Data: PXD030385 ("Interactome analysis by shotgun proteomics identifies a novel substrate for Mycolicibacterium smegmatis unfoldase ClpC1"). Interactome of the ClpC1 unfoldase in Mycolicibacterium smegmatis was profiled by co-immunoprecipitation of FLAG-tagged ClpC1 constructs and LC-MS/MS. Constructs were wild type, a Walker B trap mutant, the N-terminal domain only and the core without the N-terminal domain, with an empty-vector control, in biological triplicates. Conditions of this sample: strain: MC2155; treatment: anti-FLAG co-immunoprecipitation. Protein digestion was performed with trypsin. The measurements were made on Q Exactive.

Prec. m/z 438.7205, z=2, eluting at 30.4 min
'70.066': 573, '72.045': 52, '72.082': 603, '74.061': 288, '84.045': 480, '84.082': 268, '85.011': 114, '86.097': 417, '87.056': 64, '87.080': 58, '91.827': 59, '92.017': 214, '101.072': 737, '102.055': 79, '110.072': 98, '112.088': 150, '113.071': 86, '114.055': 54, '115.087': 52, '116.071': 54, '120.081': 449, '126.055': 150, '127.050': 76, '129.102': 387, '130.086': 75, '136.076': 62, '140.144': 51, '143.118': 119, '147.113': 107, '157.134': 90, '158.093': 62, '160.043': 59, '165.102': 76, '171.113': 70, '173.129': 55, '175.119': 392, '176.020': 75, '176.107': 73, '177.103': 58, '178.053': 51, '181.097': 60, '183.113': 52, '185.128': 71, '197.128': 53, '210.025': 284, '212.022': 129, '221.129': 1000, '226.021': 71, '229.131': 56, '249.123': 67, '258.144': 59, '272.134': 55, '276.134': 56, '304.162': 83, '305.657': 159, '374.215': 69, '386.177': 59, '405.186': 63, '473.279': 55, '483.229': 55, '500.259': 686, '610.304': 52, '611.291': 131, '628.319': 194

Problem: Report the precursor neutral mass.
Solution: It is 875.426 Da, since (m/z − 1.00728) × 2 gives that value.

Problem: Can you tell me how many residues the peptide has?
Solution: Its length is 7 residues.

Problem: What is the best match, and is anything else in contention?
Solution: TFQPNNR (strong)

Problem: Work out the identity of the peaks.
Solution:
* 221.13 = a(2)
* 101.07 = immonium Q
* 500.26 = y(4)
* 70.07 = immonium P
* 84.05 = immonium Q-17
* 120.08 = immonium F
* 175.12 = y(1)
* 74.06 = a(1)
* 628.32 = y(5)
* 112.09 = immonium R-17
* 611.29 = y(5)-17
* 249.12 = b(2)
* 87.06 = immonium N
* 158.09 = y(1)-17
* 386.18 = y(3)-17
* 272.13 = y(2)-17
* 483.23 = y(4)-17

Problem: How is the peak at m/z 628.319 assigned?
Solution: m/z 628.319 is assigned as y(5), that is, the last 5 residues (QPNNR), charge 1+.